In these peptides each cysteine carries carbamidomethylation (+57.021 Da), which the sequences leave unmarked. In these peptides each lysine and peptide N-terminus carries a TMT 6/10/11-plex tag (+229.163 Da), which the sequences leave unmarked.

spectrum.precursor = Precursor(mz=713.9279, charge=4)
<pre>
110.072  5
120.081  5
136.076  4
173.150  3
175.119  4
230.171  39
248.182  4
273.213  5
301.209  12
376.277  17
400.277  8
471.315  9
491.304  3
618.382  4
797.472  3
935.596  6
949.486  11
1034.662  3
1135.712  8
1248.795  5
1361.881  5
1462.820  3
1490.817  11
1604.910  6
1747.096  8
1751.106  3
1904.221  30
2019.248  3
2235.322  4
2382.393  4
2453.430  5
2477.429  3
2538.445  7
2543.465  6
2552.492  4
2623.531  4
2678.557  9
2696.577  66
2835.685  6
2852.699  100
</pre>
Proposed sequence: AVAFSEDGQKLITVSKDK (secure)
Monoisotopic mass: 2851.6830 Da
Mass error: -0.2 ppm
Bonds covered: 13 of 17
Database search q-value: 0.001
From protein: WD repeat-containing protein 55 (WDR55, Q9H6Y2)
Residues: 89-106
Taxon: Homo sapiens
Precursor neutral mass: 2851.682 Da
Residues whose order the peaks leave open: S5-E6, G8-K10, S15-K16
Marked peaks:
| m/z | ion |
|---|---|
| 2852.70 | p |
| 230.17 | tag ion |
| 1904.22 | y11 |
| 376.28 | y1 |
| 301.21 | b1 |
| 949.49 | b7 |
| 471.32 | b3 |
| 1135.71 | y6 |
| 400.28 | b2 |
| 935.60 | y4 |
| 1604.91 | b11 |
| 2453.43 | y16 |
| 1248.80 | y7 |
| 120.08 | imm(F) |
| 1361.88 | y8 |
| 273.21 | a1 |
| 618.38 | b4 |
| 2552.49 | y17 |
| 2382.39 | y15 |
| 2235.32 | y14 |
| 2477.43 | b17 |
| 1034.66 | y5 |
| 2019.25 | y12 |
| 491.30 | y2 |

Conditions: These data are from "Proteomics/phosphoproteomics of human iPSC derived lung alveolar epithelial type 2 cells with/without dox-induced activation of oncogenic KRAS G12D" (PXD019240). The sample was obtained from Homo sapiens. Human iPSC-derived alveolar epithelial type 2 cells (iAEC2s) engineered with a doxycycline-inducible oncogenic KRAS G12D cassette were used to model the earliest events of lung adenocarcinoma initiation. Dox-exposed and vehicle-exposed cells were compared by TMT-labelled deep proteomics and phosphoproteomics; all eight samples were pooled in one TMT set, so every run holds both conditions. Digested with trypsin. The data come from Q Exactive HF-X. These are deconvoluted peaks, so an ion of higher charge, the precursor included, can appear at its 1+ m/z.